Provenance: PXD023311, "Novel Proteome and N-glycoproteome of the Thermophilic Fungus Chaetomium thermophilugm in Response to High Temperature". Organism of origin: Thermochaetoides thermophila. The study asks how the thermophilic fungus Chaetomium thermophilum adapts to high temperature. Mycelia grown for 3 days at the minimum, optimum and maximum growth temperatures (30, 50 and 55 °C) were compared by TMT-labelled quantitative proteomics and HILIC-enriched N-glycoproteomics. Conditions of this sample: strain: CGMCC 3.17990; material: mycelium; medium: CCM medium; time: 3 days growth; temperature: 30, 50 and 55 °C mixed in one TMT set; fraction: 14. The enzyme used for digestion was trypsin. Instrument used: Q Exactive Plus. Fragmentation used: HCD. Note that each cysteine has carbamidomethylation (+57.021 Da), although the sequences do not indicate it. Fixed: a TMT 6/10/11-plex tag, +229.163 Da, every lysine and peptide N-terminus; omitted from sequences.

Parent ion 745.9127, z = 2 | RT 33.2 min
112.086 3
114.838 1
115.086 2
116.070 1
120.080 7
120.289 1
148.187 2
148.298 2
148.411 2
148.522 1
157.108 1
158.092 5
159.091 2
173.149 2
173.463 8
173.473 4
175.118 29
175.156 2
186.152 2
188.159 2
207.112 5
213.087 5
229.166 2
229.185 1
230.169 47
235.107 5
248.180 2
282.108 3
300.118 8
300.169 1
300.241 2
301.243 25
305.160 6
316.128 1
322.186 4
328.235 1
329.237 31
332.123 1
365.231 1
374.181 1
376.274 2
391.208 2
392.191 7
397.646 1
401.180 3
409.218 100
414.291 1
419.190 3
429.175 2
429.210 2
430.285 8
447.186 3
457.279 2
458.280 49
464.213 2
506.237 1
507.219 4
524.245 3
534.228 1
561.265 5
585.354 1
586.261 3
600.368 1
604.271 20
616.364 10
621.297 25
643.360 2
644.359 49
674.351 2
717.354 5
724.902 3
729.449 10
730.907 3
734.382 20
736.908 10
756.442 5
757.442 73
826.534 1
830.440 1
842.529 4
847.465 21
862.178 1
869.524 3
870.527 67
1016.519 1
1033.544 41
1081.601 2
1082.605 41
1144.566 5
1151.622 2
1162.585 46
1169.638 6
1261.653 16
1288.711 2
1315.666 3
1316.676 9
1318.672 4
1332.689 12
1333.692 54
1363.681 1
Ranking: {"VEWILPDSFR": "near certain"}
Molecular formula: C68[13C]4H108N15[15N]O18
Cleavages seen: 9 of 9
Protein: Alpha-mannosidase (CTHT_0067100, G0SGP6)
Location: 152-161
Species: Chaetomium thermophilum
Measured neutral mass: 1489.811 Da
Order taken from the database: none
What each peak is:
409.218 y3
757.442 b4
870.527 b5
644.359 b3
458.280 b2
230.169 intact tag
1162.585 y9
1082.605 b7
1033.544 y8
329.237 b1
175.118 y1
301.243 a1
621.297 y5
847.465 y7
604.271 y5-17
734.382 y6
736.908 p-18^2+
729.449 a4
616.364 a3
430.285 a2
300.118 PDS internal
120.080 imm(F)
392.191 y3-17
305.160 y2-17
1169.638 b8
207.112 SF-28 internal
213.087 PD internal
235.107 SF internal
158.092 y1-17
1144.566 y9-18
717.354 y6-17
507.219 y4-17
322.186 y2
842.529 a5
524.245 y4
447.186 PDSF internal
112.086 imm(R-17)
282.108 PDS-18 internal
1151.622 b8-18
159.091 imm(W)
391.208 y3-18
429.210 EWI internal
300.169 WI internal
316.128 EW internal
157.108 y1-18
1016.519 y8-17
830.440 y7-17
506.237 y4-18